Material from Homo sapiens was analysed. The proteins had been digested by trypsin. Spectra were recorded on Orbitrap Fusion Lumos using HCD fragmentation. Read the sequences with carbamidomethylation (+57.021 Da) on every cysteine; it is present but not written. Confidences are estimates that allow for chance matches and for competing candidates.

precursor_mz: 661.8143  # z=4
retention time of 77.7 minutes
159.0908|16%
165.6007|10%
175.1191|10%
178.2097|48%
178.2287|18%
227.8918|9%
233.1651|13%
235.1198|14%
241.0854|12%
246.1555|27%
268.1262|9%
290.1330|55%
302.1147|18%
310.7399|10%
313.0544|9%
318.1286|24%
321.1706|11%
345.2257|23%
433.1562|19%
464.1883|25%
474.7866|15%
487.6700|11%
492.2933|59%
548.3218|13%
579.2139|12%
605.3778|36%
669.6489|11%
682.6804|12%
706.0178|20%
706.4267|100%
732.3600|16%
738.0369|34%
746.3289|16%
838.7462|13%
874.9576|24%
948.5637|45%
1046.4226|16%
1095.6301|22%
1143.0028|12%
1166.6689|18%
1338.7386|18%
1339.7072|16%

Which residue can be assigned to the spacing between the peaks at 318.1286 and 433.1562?
The interval measures 115.0276 and matches aspartate (D), residue mass 115.0269.

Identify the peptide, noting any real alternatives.
MWDPHNDPNAQGDAFK[GG]TLFVAR (prob. 0.99)

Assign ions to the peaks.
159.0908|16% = immonium W
165.6007|10% = ?
175.1191|10% = y1
178.2097|48% = ?
178.2287|18% = ?
227.8918|9% = ?
233.1651|13% = ?
235.1198|14% = internal-PH
241.0854|12% = ?
246.1555|27% = y2
268.1262|9% = ?
290.1330|55% = a2
302.1147|18% = internal-WD
310.7399|10% = ?
313.0544|9% = ?
318.1286|24% = b2
321.1706|11% = ?
345.2257|23% = y3
433.1562|19% = b3
464.1883|25% = internal-DPHN
474.7866|15% = y7(2+)
487.6700|11% = ?
492.2933|59% = y4
548.3218|13% = y8(2+)
579.2139|12% = ?
605.3778|36% = y5
669.6489|11% = ?
682.6804|12% = ?
706.0178|20% = ?
706.4267|100% = y6
732.3600|16% = ?
738.0369|34% = y19(3+)
746.3289|16% = ?
838.7462|13% = ?
874.9576|24% = y15(2+)
948.5637|45% = y7
1046.4226|16% = ?
1095.6301|22% = y8
1143.0028|12% = ?
1166.6689|18% = y9
1338.7386|18% = ?
1339.7072|16% = ?

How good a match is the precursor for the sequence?
Referenced to the computed m/z of 661.8145, the error is -0.3 ppm.

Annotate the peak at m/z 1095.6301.
m/z 1095.6301 is assigned as y8, that is, the last 8 residues (FKTLFVAR), charge 1+.

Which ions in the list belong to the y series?
y1, y2, y3, y4, y5, y6, y7, y8, y9, y15 and y19.